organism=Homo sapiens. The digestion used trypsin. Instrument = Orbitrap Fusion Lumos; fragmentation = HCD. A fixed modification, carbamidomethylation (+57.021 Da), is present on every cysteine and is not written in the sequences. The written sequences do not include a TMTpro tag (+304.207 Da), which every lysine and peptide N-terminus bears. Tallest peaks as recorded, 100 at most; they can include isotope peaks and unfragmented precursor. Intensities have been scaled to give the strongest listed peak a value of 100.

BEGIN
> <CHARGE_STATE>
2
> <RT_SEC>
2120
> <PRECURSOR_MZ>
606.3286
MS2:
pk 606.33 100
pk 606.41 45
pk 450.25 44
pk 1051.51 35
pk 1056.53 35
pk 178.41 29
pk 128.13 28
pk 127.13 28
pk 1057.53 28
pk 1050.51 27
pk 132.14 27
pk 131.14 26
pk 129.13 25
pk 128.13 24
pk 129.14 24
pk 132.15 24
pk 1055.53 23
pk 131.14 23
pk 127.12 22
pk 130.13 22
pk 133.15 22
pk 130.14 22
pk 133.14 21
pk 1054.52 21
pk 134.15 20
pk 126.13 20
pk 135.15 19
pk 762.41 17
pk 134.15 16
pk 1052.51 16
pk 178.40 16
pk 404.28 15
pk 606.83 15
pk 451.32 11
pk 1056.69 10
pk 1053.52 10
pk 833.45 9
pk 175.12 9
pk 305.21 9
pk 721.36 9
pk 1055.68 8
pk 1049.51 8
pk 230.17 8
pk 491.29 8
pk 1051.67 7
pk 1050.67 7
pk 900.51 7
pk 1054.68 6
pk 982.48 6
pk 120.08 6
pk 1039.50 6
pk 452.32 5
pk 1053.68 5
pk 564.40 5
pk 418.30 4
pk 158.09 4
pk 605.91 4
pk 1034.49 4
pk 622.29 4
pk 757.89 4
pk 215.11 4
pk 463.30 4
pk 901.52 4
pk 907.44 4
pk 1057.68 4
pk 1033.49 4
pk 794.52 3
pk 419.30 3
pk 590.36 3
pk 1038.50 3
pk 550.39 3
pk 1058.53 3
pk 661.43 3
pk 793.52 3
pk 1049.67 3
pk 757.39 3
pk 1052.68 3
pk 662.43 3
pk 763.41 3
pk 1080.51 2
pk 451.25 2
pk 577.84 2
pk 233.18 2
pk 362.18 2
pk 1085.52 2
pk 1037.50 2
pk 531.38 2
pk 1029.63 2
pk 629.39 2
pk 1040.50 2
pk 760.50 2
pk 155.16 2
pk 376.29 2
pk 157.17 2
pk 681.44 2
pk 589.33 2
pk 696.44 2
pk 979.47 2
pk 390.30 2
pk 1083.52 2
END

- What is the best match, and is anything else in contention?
  WVGDAFGR [0.99]

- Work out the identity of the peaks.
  [(120.08, "Imm-F"), (126.13, "reporter"), (127.12, "reporter"), (127.13, "reporter"), (128.13, "reporter"), (128.13, "reporter"), (129.13, "reporter"), (129.14, "reporter"), (130.13, "reporter"), (130.14, "reporter"), (131.14, "reporter"), (131.14, "reporter"), (132.14, "reporter"), (132.15, "reporter"), (133.14, "reporter"), (133.15, "reporter"), (134.15, "reporter"), (134.15, "reporter"), (135.15, "reporter"), (158.09, "y1-NH3"), (175.12, "y1"), (215.11, "y2-NH3"), (305.21, "tag ion"), (362.18, "y3-NH3"), (450.25, "y4"), (451.25, "y4+i"), (463.30, "a1"), (491.29, "b1"), (590.36, "b2"), (606.33, "precursor^2"), (606.83, "precursor^2+i"), (622.29, "y6"), (721.36, "y7"), (762.41, "b4"), (763.41, "b4+i"), (833.45, "b5")]